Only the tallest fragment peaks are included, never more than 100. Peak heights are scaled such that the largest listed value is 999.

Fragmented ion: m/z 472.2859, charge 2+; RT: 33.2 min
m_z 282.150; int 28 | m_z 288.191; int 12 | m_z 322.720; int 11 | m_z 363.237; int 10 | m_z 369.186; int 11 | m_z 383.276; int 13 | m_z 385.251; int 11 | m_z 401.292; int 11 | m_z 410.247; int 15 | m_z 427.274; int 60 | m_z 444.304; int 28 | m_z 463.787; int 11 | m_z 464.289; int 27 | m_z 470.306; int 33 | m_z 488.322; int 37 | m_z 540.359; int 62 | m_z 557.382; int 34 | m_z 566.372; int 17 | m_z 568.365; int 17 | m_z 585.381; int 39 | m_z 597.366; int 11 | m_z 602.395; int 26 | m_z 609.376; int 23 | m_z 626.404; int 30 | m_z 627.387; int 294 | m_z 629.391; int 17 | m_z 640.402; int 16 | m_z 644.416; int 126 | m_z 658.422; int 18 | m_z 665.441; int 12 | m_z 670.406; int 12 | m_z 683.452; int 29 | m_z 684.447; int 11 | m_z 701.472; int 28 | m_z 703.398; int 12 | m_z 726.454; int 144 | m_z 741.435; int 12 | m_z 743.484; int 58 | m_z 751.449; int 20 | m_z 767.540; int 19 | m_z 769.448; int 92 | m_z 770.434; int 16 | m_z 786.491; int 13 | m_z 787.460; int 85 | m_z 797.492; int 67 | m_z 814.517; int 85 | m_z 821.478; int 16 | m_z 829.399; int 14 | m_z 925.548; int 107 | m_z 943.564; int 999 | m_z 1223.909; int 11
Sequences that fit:
- EAVSLLRR - very high
Modifications: none
Theoretical neutral mass: 942.5611 Da
Matched intensity: 75%
Protein: Plakophilin-1 (PKP1, Q13835)
Protein positions: 333-340
Species: Homo sapiens
Order not fixed by the main ion series: L6-R7
Identified fragments: {"y3+": 444.304, "y4+": 557.382, "y5+": 644.416, "y5++": 322.720, "y6+": 743.484, "y7+": 814.517, "b7+": 769.448, "y3-NH3+": 427.274, "y4-NH3+": 540.359, "y5-H2O+": 626.404, "y5-NH3+": 627.387, "y6-NH3+": 726.454, "y6-H2O++": 363.237, "y7-NH3+": 797.492, "b3-H2O+": 282.150, "b7-H2O+": 751.449, "precursor+": 943.564, "internal LLR": 383.276, "internal SLLR": 470.306}

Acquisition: Species sampled: Homo sapiens. The sample: material: esophageal biopsy. The protein sample was treated with trypsin for digestion. Analysis was carried out on timsTOF Pro 2.